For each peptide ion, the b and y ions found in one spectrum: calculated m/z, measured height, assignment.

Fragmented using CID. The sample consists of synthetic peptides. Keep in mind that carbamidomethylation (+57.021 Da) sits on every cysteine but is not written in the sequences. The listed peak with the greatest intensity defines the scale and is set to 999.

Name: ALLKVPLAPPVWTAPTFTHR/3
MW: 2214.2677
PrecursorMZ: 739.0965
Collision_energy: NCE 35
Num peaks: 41
298.213 30 b3+
379.701 90 y6++
413.226 30 y3+
415.219 60 y7++
426.307 80 b4+
452.305 80 b9++
465.743 20 y8++
500.831 20 b10++
525.376 290 b5+
550.366 150 b11++
558.783 90 y9++
560.294 30 y4+
608.317 20 y10++
622.429 80 b6+
643.405 100 b12++
656.844 30 y11++
661.342 40 y5+
693.929 170 b13++
705.370 889 y12++
729.448 140 b14++
758.394 999 y6+
797.430 10 y14++
806.550 629 b8+
829.432 250 y7+
845.957 869 y15++
895.491 210 y16++
902.032 10 b17++
903.603 30 b9+
930.479 260 y8+
952.556 20 b18++
959.539 40 y17++
1016.081 40 y18++
1021.085 10 b19++
1099.724 210 b11+
1116.558 140 y9+
1215.627 20 y10+
1285.803 20 b12+
1312.680 40 y11+
1386.851 10 b13+
1409.732 10 y12+
1457.888 20 b14+

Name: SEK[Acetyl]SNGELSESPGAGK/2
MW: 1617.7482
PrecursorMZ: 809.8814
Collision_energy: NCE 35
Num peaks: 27
275.171 40 y3+
332.193 90 y4+
387.187 250 b3+
429.246 999 y5+
474.219 70 b4+
516.278 899 y6+
552.246 20 b10++
588.262 90 b5+
595.762 20 b11++
645.320 340 y7+
701.844 829 y14++
732.352 899 y8+
766.365 40 y15++
774.326 210 b7+
845.436 539 y9+
887.411 290 b8+
974.479 240 y10+
1031.500 420 y11+
1103.485 390 b10+
1145.543 310 y12+
1190.517 609 b11+
1232.575 559 y13+
1287.570 20 b12+
1344.591 30 b13+
1402.681 20 y14+
1415.629 200 b14+
1472.650 30 b15+

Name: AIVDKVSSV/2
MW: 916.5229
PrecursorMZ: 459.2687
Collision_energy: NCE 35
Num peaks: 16
185.128 350 b2+
205.118 40 y2+
284.197 90 b3+
292.150 20 y3+
367.208 110 y7++
391.219 20 y4+
399.224 20 b4+
400.729 20 b8++
423.750 30 y8++
519.314 40 y5+
527.319 20 b5+
626.387 50 b6+
634.341 300 y6+
713.419 60 b7+
733.409 999 y7+
800.451 50 b8+

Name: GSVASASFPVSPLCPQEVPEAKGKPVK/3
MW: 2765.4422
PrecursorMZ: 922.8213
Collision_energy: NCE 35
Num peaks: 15
477.293 10 y9++
703.904 30 y13++
707.336 30 b8+
783.919 10 y14++
888.987 70 y16++
932.503 30 y17++
953.578 20 y9+
982.038 30 y18++
1030.564 999 y19++
1104.098 210 y20++
1147.614 290 y21++
1148.568 130 b23++
1183.133 100 y22++
1226.649 110 y23++
1262.167 30 y24++

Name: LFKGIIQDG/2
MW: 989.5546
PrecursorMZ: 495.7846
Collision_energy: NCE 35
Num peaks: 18
191.066 280 y2+
261.160 250 b2+
319.125 380 y3+
336.726 20 b6++
365.708 20 y7++
389.255 100 b3+
400.755 270 b7++
432.209 569 y4+
439.243 220 y8++
446.276 80 b4+
458.269 999 b8++
545.293 30 y5+
559.360 829 b5+
602.314 270 y6+
672.444 989 b6+
730.409 949 y7+
800.503 889 b7+
877.478 150 y8+

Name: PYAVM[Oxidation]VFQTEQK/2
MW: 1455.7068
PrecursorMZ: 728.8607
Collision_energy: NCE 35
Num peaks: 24
261.123 370 b2+
275.171 110 y2+
332.160 450 b3+
404.214 120 y3+
431.229 200 b4+
505.262 490 y4+
513.750 190 y8++
563.284 30 y9++
578.264 230 b5+
598.803 80 y10++
633.320 220 y5+
677.333 490 b6+
680.334 120 y11++
780.389 829 y6+
824.401 180 b7+
879.457 629 y7+
952.460 270 b8+
1026.492 999 y8+
1053.507 110 b9+
1125.561 569 y9+
1182.550 210 b10+
1196.598 949 y10+
1310.609 110 b11+
1359.661 60 y11+

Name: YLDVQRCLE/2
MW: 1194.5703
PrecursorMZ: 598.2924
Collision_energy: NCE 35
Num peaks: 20
261.145 70 y2+
277.155 270 b2+
388.208 20 b6++
392.182 390 b3+
402.705 20 y6++
421.175 80 y3+
460.219 80 y7++
468.224 200 b7++
491.250 140 b4+
516.761 90 y8++
524.766 999 b8++
577.276 400 y4+
619.309 90 b5+
705.335 539 y5+
775.410 170 b6+
804.403 290 y6+
919.430 969 y7+
935.440 240 b7+
1032.514 30 y8+
1048.524 220 b8+

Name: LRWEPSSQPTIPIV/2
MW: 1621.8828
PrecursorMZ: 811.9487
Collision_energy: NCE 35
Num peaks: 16
328.223 330 y3+
441.307 20 y4+
585.314 100 b4+
639.408 280 y6+
648.341 140 b11++
682.367 10 b5+
696.867 50 b12++
753.409 230 b13++
755.407 50 y13++
767.466 40 y7+
769.399 20 b6+
856.431 30 b7+
984.490 280 b8+
1038.583 80 y10+
1182.590 20 b10+
1295.674 999 b11+

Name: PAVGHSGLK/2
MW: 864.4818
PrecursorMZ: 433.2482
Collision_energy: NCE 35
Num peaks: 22
147.113 180 y1+
169.097 440 b2+
231.627 10 b5++
260.197 20 y2+
268.166 120 b3+
271.158 20 y5++
275.143 20 b6++
303.653 20 b7++
317.218 40 y3+
325.187 40 b4+
349.203 140 y7++
360.195 40 b8++
384.722 240 y8++
404.250 250 y4+
462.246 120 b5+
541.309 110 y5+
549.278 50 b6+
598.331 699 y6+
606.299 110 b7+
697.399 999 y7+
719.383 200 b8+
768.436 290 y8+

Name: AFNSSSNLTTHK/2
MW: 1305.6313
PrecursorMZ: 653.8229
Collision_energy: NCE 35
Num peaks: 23
219.113 80 b2+
284.172 70 y2+
333.156 50 b3+
385.219 150 y3+
420.188 70 b4+
444.233 40 y8++
486.267 330 y4+
487.749 120 y9++
507.220 20 b5+
544.770 999 y10++
594.252 10 b6+
599.351 130 y5+
618.304 260 y11++
708.295 20 b7+
713.394 180 y6+
800.426 470 y7+
821.379 110 b8+
887.458 529 y8+
922.427 60 b9+
974.490 490 y9+
1023.474 20 b10+
1088.533 360 y10+
1160.533 100 b11+

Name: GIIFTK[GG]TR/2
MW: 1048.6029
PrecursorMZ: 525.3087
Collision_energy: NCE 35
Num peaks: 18
171.113 60 b2+
175.119 70 y1+
276.167 190 y2+
284.197 340 b3+
310.180 20 y4++
383.714 70 y5++
387.729 40 b6++
431.265 509 b4+
438.253 20 b7++
440.256 999 y6++
496.798 350 y7++
518.305 300 y3+
532.313 40 b5+
619.352 629 y4+
766.421 849 y5+
774.451 170 b6+
875.499 80 b7+
879.505 150 y6+

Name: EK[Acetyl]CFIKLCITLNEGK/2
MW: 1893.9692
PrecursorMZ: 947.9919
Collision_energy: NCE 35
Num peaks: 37
300.155 70 b2+
333.177 90 y3+
447.220 290 y4+
460.186 120 b3+
481.262 10 b7++
524.279 10 y9++
560.304 230 y5+
561.278 130 b8++
588.326 50 y10++
607.254 80 b4+
617.820 20 b9++
644.868 50 y11++
661.352 539 y6+
668.344 30 b10++
718.403 40 y12++
720.339 280 b5+
774.436 210 y7+
781.907 30 b12++
798.418 559 y13++
846.428 110 b13++
848.433 30 b6+
874.939 80 b14++
883.471 619 y14++
934.466 659 y8+
961.518 200 b7+
1047.550 819 y9+
1121.548 130 b8+
1175.645 999 y10+
1234.632 240 b9+
1288.729 340 y11+
1335.680 120 b10+
1435.798 200 y12+
1448.764 140 b11+
1562.807 70 b12+
1595.828 150 y13+
1691.849 120 b13+
1748.871 40 b14+

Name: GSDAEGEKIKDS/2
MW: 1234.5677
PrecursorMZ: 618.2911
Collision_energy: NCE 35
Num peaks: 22
221.077 40 y2+
260.088 50 b3+
331.125 60 b4+
349.172 100 y3+
444.209 30 b9++
460.167 70 b5+
462.256 70 y4+
488.751 240 y9++
508.256 90 b10++
517.189 90 b6+
546.264 150 y10++
565.770 999 b11++
590.351 180 y5+
646.231 70 b7+
719.393 50 y6+
774.326 70 b8+
776.415 300 y7+
887.411 410 b9+
905.457 160 y8+
976.495 40 y9+
1015.505 80 b10+
1091.521 20 y10+

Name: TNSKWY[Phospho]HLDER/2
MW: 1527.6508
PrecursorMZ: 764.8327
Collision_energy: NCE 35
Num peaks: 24
216.098 30 b2+
303.130 60 b3+
304.162 839 y2+
419.188 100 y3+
431.225 50 b4+
456.684 20 y6++
532.273 70 y4+
549.724 40 y7++
555.742 50 b8++
613.771 220 y8++
617.304 130 b5+
657.287 599 y9++
669.331 300 y5+
677.777 70 b10++
714.309 120 y10++
860.334 110 b6+
912.361 390 y6+
997.393 90 b7+
1098.440 629 y7+
1110.477 120 b8+
1225.504 999 b9+
1226.535 390 y8+
1313.567 40 y9+
1354.546 110 b10+